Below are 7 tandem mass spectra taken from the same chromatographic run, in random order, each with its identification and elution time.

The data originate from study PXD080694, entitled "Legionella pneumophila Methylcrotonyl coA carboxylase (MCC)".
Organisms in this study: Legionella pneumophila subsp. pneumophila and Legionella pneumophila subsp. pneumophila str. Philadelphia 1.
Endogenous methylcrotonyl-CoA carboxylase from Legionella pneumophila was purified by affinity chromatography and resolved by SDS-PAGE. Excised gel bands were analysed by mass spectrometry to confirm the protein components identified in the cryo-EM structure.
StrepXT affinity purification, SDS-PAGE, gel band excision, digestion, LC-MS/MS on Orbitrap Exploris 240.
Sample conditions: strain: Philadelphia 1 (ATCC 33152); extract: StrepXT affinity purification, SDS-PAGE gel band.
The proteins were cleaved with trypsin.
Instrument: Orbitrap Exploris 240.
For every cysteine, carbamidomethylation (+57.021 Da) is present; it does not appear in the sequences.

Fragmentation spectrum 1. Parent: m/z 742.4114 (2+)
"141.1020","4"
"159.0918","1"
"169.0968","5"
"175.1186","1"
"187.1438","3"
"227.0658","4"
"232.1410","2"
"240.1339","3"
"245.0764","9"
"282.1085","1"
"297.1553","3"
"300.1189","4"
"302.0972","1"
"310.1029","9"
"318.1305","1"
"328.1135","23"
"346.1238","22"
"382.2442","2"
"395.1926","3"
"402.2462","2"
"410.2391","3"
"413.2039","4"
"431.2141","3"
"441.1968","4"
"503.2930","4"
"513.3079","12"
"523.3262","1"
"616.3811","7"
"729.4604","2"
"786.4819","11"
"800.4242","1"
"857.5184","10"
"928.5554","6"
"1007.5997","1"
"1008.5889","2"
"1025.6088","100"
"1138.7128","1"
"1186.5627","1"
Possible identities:
* EDTIPAAGIITGIGR (prob. 99%)
Assigned peaks: 141.1020 internal-PA-CO | 169.0968 internal-PA | 175.1186 y1 | 227.0658 b2-H2O | 232.1410 y2 | 240.1339 internal-PAA | 245.0764 b2 | 297.1553 internal-PAAG | 318.1305 a3 | 328.1135 b3-H2O | 346.1238 b3 | 402.2462 y4 | 410.2391 internal-PAAGI | 441.1968 b4-H2O | 503.2930 y5 | 513.3079 y11++ | 523.3262 internal-PAAGII | 616.3811 y6 | 729.4604 y7 | 786.4819 y8 | 857.5184 y9 | 928.5554 y10 | 1007.5997 y11-H2O | 1008.5889 y11-NH3 | 1025.6088 y11
RT (min): 48.4

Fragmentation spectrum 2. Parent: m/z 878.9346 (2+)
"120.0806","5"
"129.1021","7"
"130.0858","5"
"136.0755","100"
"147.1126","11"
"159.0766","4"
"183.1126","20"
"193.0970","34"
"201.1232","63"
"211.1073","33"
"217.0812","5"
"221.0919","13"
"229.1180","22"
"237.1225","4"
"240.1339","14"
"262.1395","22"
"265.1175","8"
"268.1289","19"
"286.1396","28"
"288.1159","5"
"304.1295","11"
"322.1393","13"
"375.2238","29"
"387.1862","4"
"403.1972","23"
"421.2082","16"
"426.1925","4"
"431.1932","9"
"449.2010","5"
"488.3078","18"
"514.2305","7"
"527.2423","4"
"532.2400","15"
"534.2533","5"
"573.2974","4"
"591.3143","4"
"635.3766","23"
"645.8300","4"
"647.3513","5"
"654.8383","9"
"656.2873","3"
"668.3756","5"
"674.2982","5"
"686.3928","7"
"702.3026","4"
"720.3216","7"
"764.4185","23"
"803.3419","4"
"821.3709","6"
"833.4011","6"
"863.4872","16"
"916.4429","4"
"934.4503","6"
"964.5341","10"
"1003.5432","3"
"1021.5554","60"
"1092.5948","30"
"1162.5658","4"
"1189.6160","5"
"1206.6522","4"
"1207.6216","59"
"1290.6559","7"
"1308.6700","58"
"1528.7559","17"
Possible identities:
* EVGYTN(+0.98)AGTVEFILDK (prob. 99%)
Assigned peaks: 120.0806 immonium F | 129.1021 y1-H2O | 130.0858 y1-NH3 | 136.0755 immonium Y | 147.1126 y1 | 159.0766 internal-GT | 193.0970 internal-GY-CO | 201.1232 a2 | 211.1073 b2-H2O | 217.0812 internal-TN(+0.98) | 221.0919 internal-GY | 229.1180 b2 | 237.1225 internal-YT-CO | 262.1395 y2 | 265.1175 internal-YT | 268.1289 b3-H2O | 286.1396 b3 | 304.1295 internal-GYT-H2O | 322.1393 internal-GYT | 375.2238 y3 | 387.1862 internal-GTVE | 421.2082 a4 | 431.1932 b4-H2O | 449.2010 b4 | 488.3078 y4 | 532.2400 b5-H2O | 635.3766 y5 | 645.8300 y12-H2O++ | 654.8383 y12++ | 764.4185 y6 | 863.4872 y7 | 964.5341 y8 | 1003.5432 y9-H2O | 1021.5554 y9 | 1092.5948 y10 | 1189.6160 y11-H2O | 1207.6216 y11 | 1290.6559 y12-H2O | 1308.6700 y12 | 1528.7559 y14
RT (min): 49.9

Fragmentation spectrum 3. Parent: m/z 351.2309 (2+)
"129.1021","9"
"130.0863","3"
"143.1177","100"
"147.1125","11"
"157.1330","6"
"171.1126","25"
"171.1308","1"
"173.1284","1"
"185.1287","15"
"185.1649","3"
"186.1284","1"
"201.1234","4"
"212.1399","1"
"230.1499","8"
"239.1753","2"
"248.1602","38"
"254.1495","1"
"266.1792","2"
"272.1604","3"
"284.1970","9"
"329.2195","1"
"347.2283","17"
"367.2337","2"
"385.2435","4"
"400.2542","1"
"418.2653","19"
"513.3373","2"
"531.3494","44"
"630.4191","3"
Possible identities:
* AVLAVTK (prob. 99%)
Assigned peaks: 129.1021 y1-H2O | 130.0863 y1-NH3 | 143.1177 a2 | 147.1125 y1 | 157.1330 internal-LA-CO | 171.1126 b2 | 185.1287 internal-LA | 201.1234 y4-NH3++ | 230.1499 y2-H2O | 248.1602 y2 | 254.1495 internal-AVT-H2O | 266.1792 y5++ | 272.1604 internal-AVT | 284.1970 b3 | 329.2195 y3-H2O | 347.2283 y3 | 385.2435 internal-LAVT | 400.2542 y4-H2O | 418.2653 y4 | 513.3373 y5-H2O | 531.3494 y5 | 630.4191 y6
RT (min): 23.2

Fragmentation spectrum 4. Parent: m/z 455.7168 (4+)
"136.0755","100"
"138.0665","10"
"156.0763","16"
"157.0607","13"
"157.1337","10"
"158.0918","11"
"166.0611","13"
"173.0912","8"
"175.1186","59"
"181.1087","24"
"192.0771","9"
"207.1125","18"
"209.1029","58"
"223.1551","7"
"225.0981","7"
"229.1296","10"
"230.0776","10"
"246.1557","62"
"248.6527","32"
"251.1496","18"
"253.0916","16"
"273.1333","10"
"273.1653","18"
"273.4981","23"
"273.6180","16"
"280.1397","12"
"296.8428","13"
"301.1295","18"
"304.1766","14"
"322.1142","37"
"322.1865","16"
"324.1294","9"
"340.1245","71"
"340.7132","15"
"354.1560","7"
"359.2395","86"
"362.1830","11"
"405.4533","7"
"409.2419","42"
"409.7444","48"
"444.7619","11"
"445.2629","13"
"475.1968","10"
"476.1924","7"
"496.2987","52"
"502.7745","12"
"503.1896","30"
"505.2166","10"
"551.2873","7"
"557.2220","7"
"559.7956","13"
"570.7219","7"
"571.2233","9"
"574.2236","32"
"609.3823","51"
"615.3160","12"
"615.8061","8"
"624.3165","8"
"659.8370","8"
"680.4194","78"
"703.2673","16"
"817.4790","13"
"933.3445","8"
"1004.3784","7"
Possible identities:
* SDHYAENDAHALHLAR (prob. 99%)
Assigned peaks: 136.0755 immonium Y | 158.0918 y1-NH3 | 175.1186 y1 | 181.1087 internal-AH-CO | 209.1029 internal-AH | 223.1551 internal-LH-CO | 225.0981 internal-DH-CO | 229.1296 y2-NH3 | 230.0776 internal-ND | 246.1557 y2 | 248.6527 y4++ | 251.1496 internal-LH | 253.0916 internal-DH | 273.1333 internal-HY-CO | 273.1653 y7+++ | 280.1397 internal-AHA | 296.8428 y8+++ | 301.1295 internal-HY | 322.1142 b3-H2O | 322.1865 internal-HAL | 324.1294 internal-DAH | 340.1245 b3 | 340.7132 y6++ | 359.2395 y3 | 409.2419 y7++ | 444.7619 y8++ | 496.2987 y4 | 503.1896 b4 | 570.7219 b10++ | 571.2233 b10++ 13C | 574.2236 b5 | 609.3823 y5 | 680.4194 y6 | 703.2673 b6 | 817.4790 y7
RT (min): 26.3

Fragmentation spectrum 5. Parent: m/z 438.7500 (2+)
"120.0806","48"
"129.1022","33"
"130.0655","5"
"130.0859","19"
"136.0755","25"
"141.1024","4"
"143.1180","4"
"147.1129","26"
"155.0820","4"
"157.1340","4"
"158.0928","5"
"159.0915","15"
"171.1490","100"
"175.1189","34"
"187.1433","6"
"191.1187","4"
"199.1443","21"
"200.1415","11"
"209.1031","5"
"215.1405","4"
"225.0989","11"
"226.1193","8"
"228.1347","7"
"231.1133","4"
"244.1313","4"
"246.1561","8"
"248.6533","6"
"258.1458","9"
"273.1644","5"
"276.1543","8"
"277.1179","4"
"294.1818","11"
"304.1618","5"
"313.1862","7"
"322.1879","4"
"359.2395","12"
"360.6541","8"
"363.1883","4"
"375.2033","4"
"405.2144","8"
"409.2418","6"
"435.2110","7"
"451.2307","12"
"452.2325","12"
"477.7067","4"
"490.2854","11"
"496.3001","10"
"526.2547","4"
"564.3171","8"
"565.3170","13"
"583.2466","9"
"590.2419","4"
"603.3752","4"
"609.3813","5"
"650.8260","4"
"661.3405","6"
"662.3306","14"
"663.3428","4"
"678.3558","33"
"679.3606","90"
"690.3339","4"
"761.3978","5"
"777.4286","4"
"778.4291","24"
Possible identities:
* VVNLFER (prob. 99%)
Assigned peaks: 120.0806 immonium F | 158.0928 y1-NH3 | 171.1490 a2 | 175.1189 y1 | 199.1443 b2 | 304.1618 y2 | 313.1862 b3 | 375.2033 internal-NLF | 409.2418 b4-NH3 | 451.2307 y3 | 564.3171 y4 | 678.3558 y5 | 777.4286 y6
RT (min): 39.2

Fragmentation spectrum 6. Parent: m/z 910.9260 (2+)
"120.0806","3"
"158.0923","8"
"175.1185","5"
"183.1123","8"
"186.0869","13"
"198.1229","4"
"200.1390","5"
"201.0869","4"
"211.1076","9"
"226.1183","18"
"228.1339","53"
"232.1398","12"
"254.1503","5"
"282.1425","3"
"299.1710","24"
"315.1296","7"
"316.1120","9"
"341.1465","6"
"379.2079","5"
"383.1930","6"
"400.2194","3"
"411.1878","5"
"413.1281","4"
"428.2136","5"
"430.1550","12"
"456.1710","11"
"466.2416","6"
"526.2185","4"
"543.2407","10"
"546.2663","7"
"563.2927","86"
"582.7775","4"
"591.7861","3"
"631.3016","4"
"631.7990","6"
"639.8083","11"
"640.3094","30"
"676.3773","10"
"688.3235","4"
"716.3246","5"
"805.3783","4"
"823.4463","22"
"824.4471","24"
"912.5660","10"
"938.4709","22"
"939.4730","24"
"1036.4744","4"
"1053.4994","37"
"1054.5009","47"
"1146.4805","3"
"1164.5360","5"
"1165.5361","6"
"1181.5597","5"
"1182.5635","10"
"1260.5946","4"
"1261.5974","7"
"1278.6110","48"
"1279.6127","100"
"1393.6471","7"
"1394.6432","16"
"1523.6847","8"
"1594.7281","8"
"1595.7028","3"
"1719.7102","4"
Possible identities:
* INAEDPQN(+0.98)DFLPSFGR (prob. 99%)
Assigned peaks: 120.0806 immonium F | 158.0923 y1-NH3 | 175.1185 y1 | 186.0869 internal-NA | 198.1229 internal-PQ-CO | 200.1390 a2 | 201.0869 internal-AE | 211.1076 b2-NH3 | 226.1183 internal-PQ | 228.1339 b2 | 232.1398 y2 | 282.1425 b3-NH3 | 299.1710 b3 | 315.1296 internal-NAE | 316.1120 internal-AED | 341.1465 internal-DPQ | 379.2079 y3 | 400.2194 a4 | 411.1878 b4-NH3 | 428.2136 b4 | 430.1550 internal-NAED | 456.1710 internal-DPQN(+0.98) | 466.2416 y4 | 526.2185 b5-NH3 | 543.2407 b5 | 546.2663 y5-NH3 | 563.2927 y5 | 631.3016 y11-NH3++ | 639.8083 y11++ | 676.3773 y6 | 688.3235 y12-H2O++ | 716.3246 internal-PQN(+0.98)DFL | 823.4463 y7 | 938.4709 y8 | 939.4730 y8 13C | 1036.4744 y9-NH3 | 1053.4994 y9 | 1054.5009 y9 13C | 1164.5360 y10-NH3 | 1165.5361 y10-NH3 13C | 1181.5597 y10 | 1260.5946 y11-H2O | 1278.6110 y11 | 1393.6471 y12
RT (min): 46.9

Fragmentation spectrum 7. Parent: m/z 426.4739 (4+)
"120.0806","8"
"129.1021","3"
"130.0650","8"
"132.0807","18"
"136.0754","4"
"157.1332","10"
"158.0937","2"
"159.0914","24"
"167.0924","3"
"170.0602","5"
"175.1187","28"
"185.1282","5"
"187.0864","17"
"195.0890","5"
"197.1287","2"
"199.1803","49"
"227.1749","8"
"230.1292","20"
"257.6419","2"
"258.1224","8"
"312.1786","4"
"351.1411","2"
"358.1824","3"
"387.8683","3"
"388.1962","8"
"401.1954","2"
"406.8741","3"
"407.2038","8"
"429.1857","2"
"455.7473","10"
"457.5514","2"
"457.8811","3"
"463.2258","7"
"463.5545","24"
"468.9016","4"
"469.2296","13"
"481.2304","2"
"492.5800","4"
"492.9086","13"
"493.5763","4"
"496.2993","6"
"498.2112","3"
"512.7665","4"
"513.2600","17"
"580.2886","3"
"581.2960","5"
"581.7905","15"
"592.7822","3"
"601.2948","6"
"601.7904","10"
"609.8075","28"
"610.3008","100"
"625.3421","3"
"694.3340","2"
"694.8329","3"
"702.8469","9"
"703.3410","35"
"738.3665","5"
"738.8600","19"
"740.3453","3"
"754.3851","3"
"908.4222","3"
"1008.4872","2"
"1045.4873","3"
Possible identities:
* LIAWGHN(+0.98)REEALHR (prob. 99%)
Assigned peaks: 157.1332 internal-IA-CO | 158.0937 y1-NH3 | 159.0914 immonium W | 167.0924 internal-GH-CO | 175.1187 y1 | 185.1282 internal-IA | 195.0890 internal-GH | 199.1803 a2 | 227.1749 b2 | 230.1292 internal-AW-CO | 258.1224 internal-AW | 312.1786 y2 | 388.1962 y9+++ | 407.2038 y10+++ | 455.7473 y7++ | 469.2296 y11+++ | 492.9086 y12+++ | 496.2993 y4 | 513.2600 y8++ | 581.7905 y9++ | 601.2948 y10-H2O++ | 601.7904 y10-NH3++ | 610.3008 y10++ | 625.3421 y5 | 694.3340 y11-H2O++ | 694.8329 y11-NH3++ | 703.3410 y11++ | 738.8600 y12++ | 754.3851 y6 | 1008.4872 y8-NH3
RT (min): 33.2